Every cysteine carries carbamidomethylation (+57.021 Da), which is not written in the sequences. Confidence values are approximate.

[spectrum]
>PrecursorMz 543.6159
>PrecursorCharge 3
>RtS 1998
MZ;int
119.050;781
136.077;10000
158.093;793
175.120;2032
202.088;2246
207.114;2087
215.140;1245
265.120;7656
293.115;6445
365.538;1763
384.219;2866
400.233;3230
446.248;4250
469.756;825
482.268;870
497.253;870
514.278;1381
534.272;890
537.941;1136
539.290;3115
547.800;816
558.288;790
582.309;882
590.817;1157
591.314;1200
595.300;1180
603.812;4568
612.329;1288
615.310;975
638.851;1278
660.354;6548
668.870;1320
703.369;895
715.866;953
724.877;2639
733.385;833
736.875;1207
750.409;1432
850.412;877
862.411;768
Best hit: YEIENGRPRNPAGR
ID confidence: very high
Modifications: none
Formula: C68H109N25O22
Calculated monoisotopic mass: 1627.8179 Da
Bond coverage: 8 of 13
From protein: ADP-ribose pyrophosphatase, mitochondrial (NUDT9, Q9BW91)
Taxon: Homo sapiens
Annotation:
ion	m/z
Y immonium	136.077
a2	265.120
y12-NH3^2+	660.354
b2	293.115
y11-NH3^2+	603.812
y12^3+	446.248
y4	400.233
y10-NH3^2+	539.290
y7^2+	384.219
y13-NH3^2+	724.877
y1	175.120
y7-NH3	750.409
y5	514.278
y12^2+	668.870
y11^2+	612.329
p-NH3^3+	537.941
b10^2+	615.310
y5-NH3	497.253
y9-NH3^2+	482.268
y13^2+	733.385
y10^2+	547.800
y1-NH3	158.093
b9^2+	558.288
b7	862.411

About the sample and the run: The sample analysed here came from Homo sapiens. The data were collected using HCD fragmentation.